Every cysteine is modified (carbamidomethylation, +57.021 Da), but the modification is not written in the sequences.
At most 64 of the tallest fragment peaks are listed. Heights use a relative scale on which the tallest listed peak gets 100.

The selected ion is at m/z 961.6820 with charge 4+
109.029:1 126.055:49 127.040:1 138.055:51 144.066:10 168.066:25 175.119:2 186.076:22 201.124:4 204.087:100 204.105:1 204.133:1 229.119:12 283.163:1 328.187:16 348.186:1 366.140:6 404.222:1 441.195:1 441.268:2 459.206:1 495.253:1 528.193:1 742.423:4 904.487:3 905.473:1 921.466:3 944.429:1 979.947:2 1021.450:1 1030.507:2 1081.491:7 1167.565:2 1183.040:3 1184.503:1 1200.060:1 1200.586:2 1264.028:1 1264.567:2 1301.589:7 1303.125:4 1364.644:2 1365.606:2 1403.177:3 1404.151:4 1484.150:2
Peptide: DLVIPGWNSSYHCQPQITQR with an N-glycan of about 1445 Da, composition not settled, 90%
Fragment assignments:
oxonium HexNAc fragment 138.055
oxonium HexNAc fragment 144.066
oxonium HexNAc-2H2O 168.066
y1 175.119
oxonium HexNAc-H2O 186.076
a2 201.124
oxonium HexNAc 204.087
b2 229.119
b3 328.187
oxonium HexHexNAc 366.140
y3 404.222
b4 441.268
oxonium Hex2HexNAc 528.193
y6 742.423
y16(2+) 979.947
y8 1030.507
y9 1167.565
Y0(2+) 1200.060
Y2(2+) 1403.177

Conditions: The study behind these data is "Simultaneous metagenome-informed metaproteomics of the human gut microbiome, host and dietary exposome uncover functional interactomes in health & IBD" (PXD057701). The study covers Homo sapiens and Mus musculus. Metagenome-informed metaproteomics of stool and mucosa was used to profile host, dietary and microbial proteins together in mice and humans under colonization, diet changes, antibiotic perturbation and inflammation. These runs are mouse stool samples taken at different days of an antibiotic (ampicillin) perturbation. Protease: trypsin. MS2 fragmentation method: HCD.